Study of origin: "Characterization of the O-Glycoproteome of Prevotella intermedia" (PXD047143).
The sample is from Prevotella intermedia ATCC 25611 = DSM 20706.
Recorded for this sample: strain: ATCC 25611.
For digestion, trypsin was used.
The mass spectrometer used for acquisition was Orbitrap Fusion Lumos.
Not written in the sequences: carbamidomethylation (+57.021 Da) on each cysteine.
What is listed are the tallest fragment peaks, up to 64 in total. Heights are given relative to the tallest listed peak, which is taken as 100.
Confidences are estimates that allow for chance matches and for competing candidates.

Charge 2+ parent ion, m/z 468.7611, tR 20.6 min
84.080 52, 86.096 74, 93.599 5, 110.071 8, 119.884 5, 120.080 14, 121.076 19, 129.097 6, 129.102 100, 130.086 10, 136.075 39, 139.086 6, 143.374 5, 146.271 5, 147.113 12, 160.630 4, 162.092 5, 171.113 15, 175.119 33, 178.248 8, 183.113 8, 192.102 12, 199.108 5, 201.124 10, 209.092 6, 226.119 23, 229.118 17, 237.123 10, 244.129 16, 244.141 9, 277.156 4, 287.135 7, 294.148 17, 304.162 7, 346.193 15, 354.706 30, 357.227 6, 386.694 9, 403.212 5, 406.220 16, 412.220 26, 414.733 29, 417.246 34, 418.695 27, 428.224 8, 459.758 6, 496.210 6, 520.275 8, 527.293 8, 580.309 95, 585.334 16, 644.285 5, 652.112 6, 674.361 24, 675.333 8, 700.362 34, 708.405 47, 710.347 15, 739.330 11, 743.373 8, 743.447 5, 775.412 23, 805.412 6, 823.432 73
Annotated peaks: 175.119 -> y1 | 304.162 -> y2 | 417.246 -> y3 | 580.309 -> y4 | 708.405 -> y5 | 354.706 -> y5^2 | 823.432 -> y6 | 412.220 -> y6^2 | 229.118 -> b2 | 520.275 -> b4 | 287.135 -> y2-NH3 | 346.193 -> y5-NH3^2 | 403.212 -> y6-H2O^2 | 201.124 -> a2 | 459.758 -> parent-H2O^2 | 244.129 -> internal-DK | 277.156 -> internal-YI | 84.080 -> imm. K-NH3 | 86.096 -> imm. L/I | 136.075 -> imm. Y
Putative peptide: IDKYIER
Confidence: near certain
Modifications: none | Molecular formula: C42H69N11O13 | Theoretical neutral mass: 935.5076 Da | Matched intensity: 51% | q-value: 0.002 | Observed mass: 935.508 Da | Residues whose order the peaks leave open: none